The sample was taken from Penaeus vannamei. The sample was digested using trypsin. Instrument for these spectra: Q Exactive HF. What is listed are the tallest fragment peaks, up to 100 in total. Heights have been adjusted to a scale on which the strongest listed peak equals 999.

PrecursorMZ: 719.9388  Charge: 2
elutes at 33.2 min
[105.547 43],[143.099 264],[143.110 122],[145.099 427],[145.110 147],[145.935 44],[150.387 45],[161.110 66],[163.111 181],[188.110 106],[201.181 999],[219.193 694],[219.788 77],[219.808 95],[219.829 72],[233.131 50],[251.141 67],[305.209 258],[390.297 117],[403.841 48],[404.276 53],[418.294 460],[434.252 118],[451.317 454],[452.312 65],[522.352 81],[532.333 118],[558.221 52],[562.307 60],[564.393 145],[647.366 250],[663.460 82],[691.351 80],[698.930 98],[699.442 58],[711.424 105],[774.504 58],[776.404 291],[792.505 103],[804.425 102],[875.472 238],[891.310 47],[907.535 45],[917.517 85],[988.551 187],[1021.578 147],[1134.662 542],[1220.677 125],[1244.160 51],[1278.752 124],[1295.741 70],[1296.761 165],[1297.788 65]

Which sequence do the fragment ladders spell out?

The precursor is at m/z 719.9388, its charge is 2+, and its neutral mass is 1437.863 Da.

y fragments, read from the C-terminus, starting with one water and one proton (19.018):
y1 451.317: +432.299 = K(+304.21)
y2 564.393: +113.076 = L/I
y3 663.460: +99.067 = V
y4 792.505: +129.045 = E
y5 907.535: +115.030 = D
y6 1021.578: +114.043 = N
From the last y ion to the intact peptide (MH+): 417.29 = L/I with the terminal +304.21

b ladder, read from the N-terminal end, beginning with a proton (1.007):
b1 418.294: +417.287 = L/I with the terminal +304.21
b2 532.333: +114.039 = N
b3 647.366: +115.033 = D
b4 776.404: +129.038 = E
b5 875.472: +99.068 = V
b6 988.551: +113.079 = L/I
From the last b ion to the whole peptide (MH+, less water): 432.31 = K(+304.21)

The sequence assigned to this spectrum is (+304.21)-INDEVLK(+304.21), and its computed mass is 1437.865 Da. The steps do not tell L from I, so the letters chosen there are not shown by the ladders.

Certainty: 99%
Assignments: intact tag = 305.209, a(1) = 390.297, b(1) = 418.294, y(1) = 451.317, b(2) = 532.333, y(2) = 564.393, b(3) = 647.366, y(3) = 663.460, p-NH3++ = 711.424, y(4)-H2O = 774.504, b(4) = 776.404, y(4) = 792.505, b(5) = 875.472, y(5) = 907.535, b(6) = 988.551, y(6) = 1021.578